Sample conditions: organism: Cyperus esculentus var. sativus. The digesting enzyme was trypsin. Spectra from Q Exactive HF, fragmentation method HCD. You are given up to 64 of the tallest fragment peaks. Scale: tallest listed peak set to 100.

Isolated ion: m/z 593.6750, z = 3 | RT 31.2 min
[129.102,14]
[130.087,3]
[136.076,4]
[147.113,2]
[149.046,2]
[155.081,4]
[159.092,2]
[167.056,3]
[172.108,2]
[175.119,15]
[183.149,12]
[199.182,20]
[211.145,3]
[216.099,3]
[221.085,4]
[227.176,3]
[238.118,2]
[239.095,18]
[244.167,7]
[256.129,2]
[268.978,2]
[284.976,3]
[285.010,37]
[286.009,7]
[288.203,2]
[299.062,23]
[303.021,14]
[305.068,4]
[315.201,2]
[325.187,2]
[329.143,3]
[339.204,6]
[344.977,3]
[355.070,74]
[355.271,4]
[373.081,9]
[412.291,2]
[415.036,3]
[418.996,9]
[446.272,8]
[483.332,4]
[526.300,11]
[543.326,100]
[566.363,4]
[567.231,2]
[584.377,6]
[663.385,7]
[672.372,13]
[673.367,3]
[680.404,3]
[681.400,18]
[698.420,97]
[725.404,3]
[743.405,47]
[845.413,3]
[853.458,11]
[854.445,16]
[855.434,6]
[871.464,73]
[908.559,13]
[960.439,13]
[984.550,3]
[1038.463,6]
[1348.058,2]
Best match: KLIGATNPLQAEPGTIR (high)
Modified residues: none
Theoretical neutral mass: 1778.0050 Da
Share of listed intensity explained: 63%
Backbone bonds with an ion: 13 of 16
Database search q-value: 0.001
Neutral mass: 1778.003 Da
Ions assigned:
mz,ion
155.081,internal PG
175.119,y1
183.149,internal PL-CO
199.182,internal LI-CO
211.145,internal PL
216.099,internal TN
227.176,internal LI
238.118,internal PGT-H2O
256.129,internal PGT
288.203,y2
325.187,internal NPL
329.143,internal QAE
339.204,internal PLQ
355.271,b3
412.291,b4
446.272,y4
483.332,b5
526.300,y5-NH3
543.326,y5
566.363,b6-H2O
584.377,b6
672.372,y6
680.404,b7-H2O
681.400,b7-NH3
698.420,b7
743.405,y7
853.458,y8-H2O
854.445,y8-NH3
871.464,y8
908.559,b9
984.550,y9